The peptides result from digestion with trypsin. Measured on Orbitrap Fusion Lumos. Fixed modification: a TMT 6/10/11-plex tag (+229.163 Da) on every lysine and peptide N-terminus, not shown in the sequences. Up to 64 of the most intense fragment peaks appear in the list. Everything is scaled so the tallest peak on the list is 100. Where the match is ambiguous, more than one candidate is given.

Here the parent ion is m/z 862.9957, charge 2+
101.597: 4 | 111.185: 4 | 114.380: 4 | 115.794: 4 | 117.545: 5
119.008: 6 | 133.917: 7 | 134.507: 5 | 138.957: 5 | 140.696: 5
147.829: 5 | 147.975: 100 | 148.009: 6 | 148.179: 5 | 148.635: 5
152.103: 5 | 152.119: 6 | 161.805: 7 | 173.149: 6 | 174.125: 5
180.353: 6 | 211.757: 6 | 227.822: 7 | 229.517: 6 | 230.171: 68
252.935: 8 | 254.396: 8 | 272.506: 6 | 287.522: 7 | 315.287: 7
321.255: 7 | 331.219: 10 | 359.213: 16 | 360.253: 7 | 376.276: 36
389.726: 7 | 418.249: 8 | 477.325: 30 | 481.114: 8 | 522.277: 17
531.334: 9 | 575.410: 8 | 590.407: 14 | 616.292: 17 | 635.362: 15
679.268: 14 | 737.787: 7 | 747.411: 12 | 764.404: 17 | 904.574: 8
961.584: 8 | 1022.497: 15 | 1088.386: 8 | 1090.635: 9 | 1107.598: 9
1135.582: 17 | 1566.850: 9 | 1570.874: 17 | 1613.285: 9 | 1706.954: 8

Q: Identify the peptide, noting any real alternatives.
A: {"EYLEGSNLITK": 0.99}

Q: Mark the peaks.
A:
230.171	intact tag
331.219	a1
359.213	b1
376.276	y1
477.325	y2
522.277	b2
590.407	y3
635.362	b3
764.404	b4
904.574	y6
961.584	y7
1022.497	b7
1090.635	y8
1135.582	b8

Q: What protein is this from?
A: SLIT-ROBO Rho GTPase-activating protein 1 (SRGAP1, A0A8C0T8Y6), residues 446 to 456.

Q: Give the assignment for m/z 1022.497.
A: The identity of the m/z 1022.497 peak is b7: the first 7 residues (EYLEGSN), charge 1+.

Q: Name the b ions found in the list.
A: b1, b2, b3, b4, b7 and b8.